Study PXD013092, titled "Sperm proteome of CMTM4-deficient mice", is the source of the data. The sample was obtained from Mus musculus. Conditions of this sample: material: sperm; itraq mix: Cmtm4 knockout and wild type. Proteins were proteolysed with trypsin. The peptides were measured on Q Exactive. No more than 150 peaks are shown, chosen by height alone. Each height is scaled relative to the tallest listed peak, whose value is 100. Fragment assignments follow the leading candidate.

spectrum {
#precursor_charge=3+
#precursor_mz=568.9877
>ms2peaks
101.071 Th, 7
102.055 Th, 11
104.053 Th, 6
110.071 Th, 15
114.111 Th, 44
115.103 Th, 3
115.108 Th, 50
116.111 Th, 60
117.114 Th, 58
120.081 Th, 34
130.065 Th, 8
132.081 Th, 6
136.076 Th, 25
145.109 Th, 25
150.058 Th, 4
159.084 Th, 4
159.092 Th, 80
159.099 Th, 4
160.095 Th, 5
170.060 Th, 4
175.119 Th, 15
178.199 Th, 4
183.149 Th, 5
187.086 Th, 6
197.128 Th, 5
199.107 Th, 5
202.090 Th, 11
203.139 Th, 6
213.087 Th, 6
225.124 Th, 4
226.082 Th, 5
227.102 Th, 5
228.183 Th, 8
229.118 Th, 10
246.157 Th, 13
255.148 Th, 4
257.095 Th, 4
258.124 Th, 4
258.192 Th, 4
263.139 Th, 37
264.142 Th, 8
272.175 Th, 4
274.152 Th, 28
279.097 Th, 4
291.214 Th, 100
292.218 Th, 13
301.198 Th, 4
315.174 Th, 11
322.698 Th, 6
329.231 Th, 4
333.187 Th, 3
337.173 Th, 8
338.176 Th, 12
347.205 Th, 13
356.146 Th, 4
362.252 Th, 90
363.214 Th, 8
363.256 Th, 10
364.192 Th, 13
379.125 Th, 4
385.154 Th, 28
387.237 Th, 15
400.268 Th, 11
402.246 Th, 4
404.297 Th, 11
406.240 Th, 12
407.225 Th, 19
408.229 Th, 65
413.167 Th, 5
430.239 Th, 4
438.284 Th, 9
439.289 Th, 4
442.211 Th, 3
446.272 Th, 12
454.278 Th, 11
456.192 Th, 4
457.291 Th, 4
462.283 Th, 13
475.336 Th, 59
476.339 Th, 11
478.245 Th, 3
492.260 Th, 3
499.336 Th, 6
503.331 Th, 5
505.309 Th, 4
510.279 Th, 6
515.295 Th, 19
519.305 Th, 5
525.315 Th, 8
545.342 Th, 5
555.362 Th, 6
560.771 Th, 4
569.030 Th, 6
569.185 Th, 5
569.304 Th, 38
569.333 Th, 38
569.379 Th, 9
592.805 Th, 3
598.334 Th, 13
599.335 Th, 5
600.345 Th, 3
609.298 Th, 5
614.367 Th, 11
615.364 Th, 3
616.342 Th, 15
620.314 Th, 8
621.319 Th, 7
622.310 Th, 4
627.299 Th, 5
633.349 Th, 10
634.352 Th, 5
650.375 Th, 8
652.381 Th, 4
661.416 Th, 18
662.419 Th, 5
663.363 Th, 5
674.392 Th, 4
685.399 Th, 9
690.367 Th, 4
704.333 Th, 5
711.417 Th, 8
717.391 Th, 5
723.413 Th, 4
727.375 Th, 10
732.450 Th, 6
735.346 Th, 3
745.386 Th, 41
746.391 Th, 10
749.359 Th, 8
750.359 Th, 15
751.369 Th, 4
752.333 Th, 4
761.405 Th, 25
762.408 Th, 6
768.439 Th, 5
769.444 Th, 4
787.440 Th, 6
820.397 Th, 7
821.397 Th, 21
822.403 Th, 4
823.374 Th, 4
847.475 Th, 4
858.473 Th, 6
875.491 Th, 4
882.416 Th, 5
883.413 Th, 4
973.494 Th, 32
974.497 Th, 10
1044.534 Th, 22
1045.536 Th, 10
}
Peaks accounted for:
y_1 291.214
y_2 362.252
y_3 475.336
y_4 661.416
y_5 732.450
y_6 847.475
b_1 246.157
b_2 347.205
b_4 515.295
b_5 616.342
b_6 745.386
b_7 858.473
b_8 973.494
b_9 1044.534
y_4-NH3^2 322.698
b_5-H2O 598.334
b_6-H2O 727.375
a_6 717.391
internal-PATELD 627.299
immonium E 102.055
immonium W 159.092
cleaved tag 145.109
reporter 114.111
reporter 115.103
reporter 115.108
reporter 116.111
reporter 117.114
immonium W iso1 160.095
y_1 iso1 292.218
y_2 iso1 363.256
y_3 iso1 476.339
b_5-H2O iso1 599.335
y_4 iso1 662.419
b_6 iso1 746.391
b_8 iso1 974.497
b_9 iso1 1045.536
Possible peptides:
1. (+144.10)-TTPATELDAWLAK(+144.10): high
Modified residues: an iTRAQ 4-plex tag on the N-terminus and an iTRAQ 4-plex tag on K13 | Explained intensity: 47% | Stretches of unproven order: P3-A4